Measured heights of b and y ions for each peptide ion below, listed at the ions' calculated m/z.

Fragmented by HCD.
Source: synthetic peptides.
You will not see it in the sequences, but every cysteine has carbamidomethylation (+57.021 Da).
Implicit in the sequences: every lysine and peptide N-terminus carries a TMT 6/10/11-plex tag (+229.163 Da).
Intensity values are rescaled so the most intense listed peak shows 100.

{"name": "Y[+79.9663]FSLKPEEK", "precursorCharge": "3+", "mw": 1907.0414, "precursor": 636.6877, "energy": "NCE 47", "ms2": [[376.276,48,"y1"],[473.200,53,"b1"],[505.318,31,"y2"],[544.839,7,"y5(2+)"],[589.325,9,"b5(2+)"],[601.381,1,"y6(2+)"],[620.268,19,"b2"],[634.361,13,"y3"],[644.897,3,"y7(2+)"],[702.372,2,"b7(2+)"],[707.300,22,"b3"],[718.432,4,"y8(2+)"],[731.414,100,"y4"],[820.384,18,"b4"]]}

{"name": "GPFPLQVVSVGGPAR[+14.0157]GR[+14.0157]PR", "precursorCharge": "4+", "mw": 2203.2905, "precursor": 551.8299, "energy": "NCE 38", "ms2": [[175.119,1,"y1"],[272.172,3,"y2"],[287.192,6,"b1"],[384.244,2,"b2"],[412.914,3,"y12(3+)"],[447.773,2,"y8(2+)"],[476.283,12,"y9(2+)"],[525.818,8,"y10(2+)"],[526.318,5,"y15(3+)"],[531.313,100,"b3"],[569.334,42,"y11(2+)"],[618.868,43,"y12(2+)"],[628.366,2,"b4"],[645.049,3,"b17(3+)"],[668.402,28,"y13(2+)"],[732.431,23,"y14(2+)"],[741.450,21,"b5"],[788.973,5,"y15(2+)"],[837.517,1,"y7"],[869.508,17,"b6"],[968.577,3,"b7"]]}

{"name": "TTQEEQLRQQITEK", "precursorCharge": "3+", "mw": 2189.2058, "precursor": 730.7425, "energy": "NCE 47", "ms2": [[253.163,30,"y2(2+)"],[331.218,80,"b1"],[376.276,100,"y1"],[432.266,53,"b2"],[505.318,36,"y2"],[560.324,59,"b3"],[566.338,2,"y7(2+)"],[606.366,55,"y3"],[608.330,6,"b8(2+)"],[672.359,8,"b9(2+)"],[686.909,2,"y9(2+)"],[689.367,61,"b4"],[719.450,18,"y4"],[751.430,2,"y10(2+)"],[818.409,47,"b5"],[847.509,7,"y5"],[946.468,30,"b6"],[975.567,6,"y6"],[1059.552,8,"b7"]]}

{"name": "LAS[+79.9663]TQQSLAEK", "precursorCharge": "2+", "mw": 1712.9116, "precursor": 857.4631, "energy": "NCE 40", "ms2": [[343.254,100,"b1"],[376.276,73,"y1"],[414.291,47,"b2"],[505.318,39,"y2"],[576.355,50,"y3"],[689.440,18,"y4"],[776.472,26,"y5"],[904.530,10,"y6"],[1032.589,4,"y7"],[1133.636,3,"y8"]]}

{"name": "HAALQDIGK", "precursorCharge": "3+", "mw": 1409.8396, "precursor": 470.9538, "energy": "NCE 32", "ms2": [[219.637,11,"b2(2+)"],[255.155,22,"b3(2+)"],[273.694,1,"y3(2+)"],[311.697,11,"b4(2+)"],[331.208,2,"y4(2+)"],[367.229,14,"b1"],[375.727,11,"b5(2+)"],[376.276,18,"y1"],[433.240,36,"b6(2+)"],[433.297,100,"y2"],[438.266,22,"b2"],[509.303,66,"b3"],[546.381,25,"y3"],[622.387,35,"b4"],[661.408,34,"y4"],[750.446,5,"b5"],[789.467,6,"y5"],[865.473,20,"b6"]]}

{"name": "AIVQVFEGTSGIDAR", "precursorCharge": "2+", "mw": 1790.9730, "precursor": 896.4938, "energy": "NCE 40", "ms2": [[175.119,33,"y1"],[246.156,100,"y2"],[301.207,68,"b1"],[361.183,4,"y3"],[414.291,43,"b2"],[513.360,27,"b3"],[531.289,3,"y5"],[618.321,3,"y6"],[641.418,32,"b4"],[740.487,15,"b5"],[776.390,11,"y8"],[887.555,5,"b6"],[905.432,4,"y9"],[1016.598,3,"b7"],[1052.501,5,"y10"],[1151.569,4,"y11"],[1279.628,3,"y12"],[1378.696,4,"y13"],[1617.869,2,"b14"]]}

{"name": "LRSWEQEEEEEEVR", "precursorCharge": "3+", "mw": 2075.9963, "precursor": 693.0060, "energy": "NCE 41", "ms2": [[175.119,84,"y1"],[250.181,17,"b2(2+)"],[274.187,100,"y2"],[293.697,7,"b3(2+)"],[343.254,9,"b1"],[386.737,4,"b4(2+)"],[403.230,15,"y3"],[451.258,22,"b5(2+)"],[499.355,4,"b2"],[515.288,15,"b6(2+)"],[532.273,22,"y4"],[579.809,31,"b7(2+)"],[644.330,39,"b8(2+)"],[661.315,26,"y5"],[708.852,42,"b9(2+)"],[773.373,28,"b10(2+)"],[790.358,25,"y6"],[837.894,17,"b11(2+)"],[901.509,6,"b5"],[919.400,22,"y7"],[1029.568,3,"b6"],[1048.443,15,"y8"],[1176.501,9,"y9"],[1416.696,5,"b9"],[1491.623,6,"y11"],[1578.655,3,"y12"]]}

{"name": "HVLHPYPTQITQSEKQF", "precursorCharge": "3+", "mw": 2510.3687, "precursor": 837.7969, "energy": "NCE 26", "ms2": [[358.724,51,"b4(2+)"],[407.250,22,"b5(2+)"],[466.298,10,"b2"],[488.782,90,"b6(2+)"],[537.308,5,"b7(2+)"],[579.382,28,"b3"],[587.832,9,"b8(2+)"],[651.403,19,"y3"],[651.861,46,"b9(2+)"],[669.367,7,"y9(2+)"],[708.404,49,"b10(2+)"],[716.440,100,"b4"],[758.927,17,"b11(2+)"],[768.417,77,"y11(2+)"],[780.445,23,"y4"],[822.957,26,"b12(2+)"],[849.949,6,"y12(2+)"],[866.473,8,"b13(2+)"],[867.477,51,"y5"],[898.475,50,"y13(2+)"],[967.004,6,"y14(2+)"],[976.557,64,"b6"],[995.536,24,"y6"],[1096.584,56,"y7"],[1209.668,22,"y8"],[1337.726,8,"y9"],[1535.827,34,"y11"]]}

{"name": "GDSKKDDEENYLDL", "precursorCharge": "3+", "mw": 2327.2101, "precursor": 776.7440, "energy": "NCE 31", "ms2": [[132.102,8,"y1"],[247.129,38,"y2"],[402.219,69,"b2"],[659.900,69,"b6(2+)"],[717.414,85,"b7(2+)"],[846.456,38,"b9(2+)"],[903.478,92,"b10(2+)"],[964.007,54,"y12(2+)"],[985.010,100,"b11(2+)"],[1041.552,38,"b12(2+)"],[1099.065,23,"b13(2+)"]]}

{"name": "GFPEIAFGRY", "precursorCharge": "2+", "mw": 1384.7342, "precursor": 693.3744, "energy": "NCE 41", "ms2": [[182.081,5,"y1"],[287.192,46,"b1"],[338.182,3,"y2"],[395.204,7,"y3"],[434.260,52,"b2"],[531.313,6,"b3"],[542.272,8,"y4"],[602.837,3,"b9(2+)"],[613.309,9,"y5"],[660.355,100,"b4"],[726.393,25,"y6"],[773.440,36,"b5"],[844.477,33,"b6"],[855.436,4,"y7"],[952.489,32,"y8"],[991.545,5,"b7"],[1099.557,4,"y9"]]}

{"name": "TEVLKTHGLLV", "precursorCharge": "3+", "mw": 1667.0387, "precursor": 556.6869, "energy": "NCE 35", "ms2": [[231.170,15,"y2"],[460.260,8,"b2"],[515.339,51,"b5(2+)"],[559.329,10,"b3"],[565.863,100,"b6(2+)"],[634.392,26,"b7(2+)"],[662.903,41,"b8(2+)"],[719.445,21,"b9(2+)"],[775.987,3,"b10(2+)"]]}

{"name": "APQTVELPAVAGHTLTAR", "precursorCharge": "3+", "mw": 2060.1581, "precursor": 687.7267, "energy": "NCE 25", "ms2": [[547.309,100,"y11(2+)"],[603.851,14,"y12(2+)"],[627.366,29,"b4"],[726.435,14,"b5"],[755.416,43,"y7"],[826.453,43,"y8"],[855.477,86,"b6"],[925.521,14,"y9"],[968.561,71,"b7"],[1093.611,86,"y11"]]}

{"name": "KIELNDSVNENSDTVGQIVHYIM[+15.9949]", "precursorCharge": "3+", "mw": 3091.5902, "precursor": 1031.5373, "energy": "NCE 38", "ms2": [[166.053,13,"y1"],[279.137,5,"y2"],[294.218,4,"b1(2+)"],[350.760,5,"b2(2+)"],[396.210,9,"y6(2+)"],[415.281,22,"b3(2+)"],[442.201,6,"y3"],[471.823,7,"b4(2+)"],[528.845,11,"b5(2+)"],[579.260,19,"y4"],[586.358,100,"b6(2+)"],[629.874,57,"b7(2+)"],[678.328,3,"y5"],[679.408,21,"b8(2+)"],[700.512,5,"b2"],[736.430,27,"b9(2+)"],[800.951,19,"b10(2+)"],[829.555,9,"b3"],[857.972,10,"b11(2+)"],[901.488,6,"b12(2+)"],[942.639,6,"b4"],[959.002,12,"b13(2+)"],[976.492,5,"y8"],[1009.526,8,"b14(2+)"],[1056.682,5,"b5"],[1087.571,7,"b16(2+)"],[1151.600,3,"b17(2+)"],[1171.709,13,"b6"],[1258.741,6,"b7"],[1357.809,6,"b8"],[1600.895,2,"b10"]]}

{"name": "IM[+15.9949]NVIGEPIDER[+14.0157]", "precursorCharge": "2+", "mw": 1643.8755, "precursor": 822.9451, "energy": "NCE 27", "ms2": [[189.135,12,"y1"],[318.177,100,"y2"],[343.254,10,"b1"],[433.204,2,"y3"],[490.290,3,"b2"],[604.333,3,"b3"],[643.341,16,"y5"],[703.401,6,"b4"],[816.485,8,"b5"],[829.405,7,"y7"],[873.507,2,"b6"],[942.489,6,"y8"],[1002.549,13,"b7"],[1041.557,2,"y9"],[1212.686,1,"b9"],[1302.636,3,"y11"],[1327.713,24,"b10"],[1456.755,3,"b11"]]}